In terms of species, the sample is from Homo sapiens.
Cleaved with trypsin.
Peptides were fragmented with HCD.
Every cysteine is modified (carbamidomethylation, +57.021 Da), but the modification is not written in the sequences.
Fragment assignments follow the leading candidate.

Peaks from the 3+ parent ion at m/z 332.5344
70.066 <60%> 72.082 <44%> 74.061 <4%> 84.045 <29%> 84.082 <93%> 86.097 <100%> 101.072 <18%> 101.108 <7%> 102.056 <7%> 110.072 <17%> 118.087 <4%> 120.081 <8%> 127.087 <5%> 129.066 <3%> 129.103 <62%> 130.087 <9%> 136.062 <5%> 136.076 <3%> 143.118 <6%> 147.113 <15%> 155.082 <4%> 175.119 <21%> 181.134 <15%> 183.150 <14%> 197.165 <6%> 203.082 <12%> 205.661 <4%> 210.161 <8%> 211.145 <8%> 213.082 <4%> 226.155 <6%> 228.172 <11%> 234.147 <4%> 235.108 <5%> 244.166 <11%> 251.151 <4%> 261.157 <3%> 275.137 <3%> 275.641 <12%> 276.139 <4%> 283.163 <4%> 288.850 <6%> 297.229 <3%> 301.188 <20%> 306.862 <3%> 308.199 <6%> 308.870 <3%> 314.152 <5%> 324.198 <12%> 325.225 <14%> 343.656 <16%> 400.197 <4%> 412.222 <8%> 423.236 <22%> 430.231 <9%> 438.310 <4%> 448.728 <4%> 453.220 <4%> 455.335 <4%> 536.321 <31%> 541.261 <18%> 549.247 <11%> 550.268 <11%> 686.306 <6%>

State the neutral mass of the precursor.
994.581 Da, from (m/z − 1.00728) × 3.

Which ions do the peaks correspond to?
[(147.113, "y1"), (74.061, "y1²⁺"), (244.166, "y2"), (301.188, "y3"), (430.231, "y4"), (228.172, "b2"), (325.225, "b3"), (438.310, "b4"), (129.103, "y1-H2O"), (130.087, "y1-NH3"), (226.155, "y2-H2O"), (412.222, "y4-H2O"), (541.261, "y5-NH3"), (210.161, "b2-H2O"), (211.145, "b2-NH3"), (308.199, "b3-NH3"), (101.108, "a1"), (297.229, "a3"), (127.087, "internal-GP-CO"), (155.082, "internal-GP"), (70.066, "immonium P"), (72.082, "immonium V"), (84.045, "immonium E-H2O"), (84.082, "immonium K-NH3"), (86.097, "immonium L/I"), (101.072, "immonium Q"), (102.056, "immonium E")]

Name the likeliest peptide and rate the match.
1. KVPLQEGPK, probability 0.99

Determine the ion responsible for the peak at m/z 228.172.
It is b2 at m/z 228.172: the first 2 residues (KV), charge 1+.